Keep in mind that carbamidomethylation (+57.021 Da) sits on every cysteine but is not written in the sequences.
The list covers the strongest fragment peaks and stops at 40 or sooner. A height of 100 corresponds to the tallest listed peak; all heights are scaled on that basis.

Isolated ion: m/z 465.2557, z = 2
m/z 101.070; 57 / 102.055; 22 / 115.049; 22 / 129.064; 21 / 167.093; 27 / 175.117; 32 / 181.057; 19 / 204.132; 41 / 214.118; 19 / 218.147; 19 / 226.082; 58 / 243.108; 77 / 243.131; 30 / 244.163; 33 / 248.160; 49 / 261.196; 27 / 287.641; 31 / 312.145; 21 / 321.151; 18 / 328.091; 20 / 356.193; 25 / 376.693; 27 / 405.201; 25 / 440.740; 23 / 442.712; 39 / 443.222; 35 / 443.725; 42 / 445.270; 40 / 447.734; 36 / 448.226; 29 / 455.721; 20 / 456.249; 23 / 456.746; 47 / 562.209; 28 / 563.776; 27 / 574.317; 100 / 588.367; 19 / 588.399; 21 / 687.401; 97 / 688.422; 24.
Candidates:
- NQIEQLGK: 0.99
Elemental formula: C39H68N12O14
Mass error: -1.0 ppm
Intensity explained: 43%
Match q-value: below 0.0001
Protein match: Alpha-aminoadipic semialdehyde synthase, mitochondrial (AASS, Q9UDR5)
Precursor neutral mass: 928.497 Da
Fragment annotation:
m/z 101.070; 57 <Q immonium> / 102.055; 22 <E immonium> / 115.049; 22 <unknown> / 129.064; 21 <unknown> / 167.093; 27 <unknown> / 175.117; 32 <unknown> / 181.057; 19 <unknown> / 204.132; 41 <y2> / 214.118; 19 <unknown> / 218.147; 19 <unknown> / 226.082; 58 <b2-17> / 243.108; 77 <b2> / 243.131; 30 <unknown> / 244.163; 33 <unknown> / 248.160; 49 <unknown> / 261.196; 27 <unknown> / 287.641; 31 <unknown> / 312.145; 21 <unknown> / 321.151; 18 <unknown> / 328.091; 20 <unknown> / 356.193; 25 <b3> / 376.693; 27 <unknown> / 405.201; 25 <unknown> / 440.740; 23 <unknown> / 442.712; 39 <unknown> / 443.222; 35 <unknown> / 443.725; 42 <unknown> / 445.270; 40 <y4> / 447.734; 36 <unknown> / 448.226; 29 <unknown> / 455.721; 20 <unknown> / 456.249; 23 <p-18(2+)> / 456.746; 47 <p-17(2+)> / 562.209; 28 <unknown> / 563.776; 27 <unknown> / 574.317; 100 <y5> / 588.367; 19 <unknown> / 588.399; 21 <unknown> / 687.401; 97 <y6> / 688.422; 24 <unknown>.

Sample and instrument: Derived from Homo sapiens. Recorded for this sample: strain: HepaRG; material: differentiated HepaRG cells. Protein digestion was performed with trypsin. Measured on 6550 iFunnel Q-TOF LC/MS.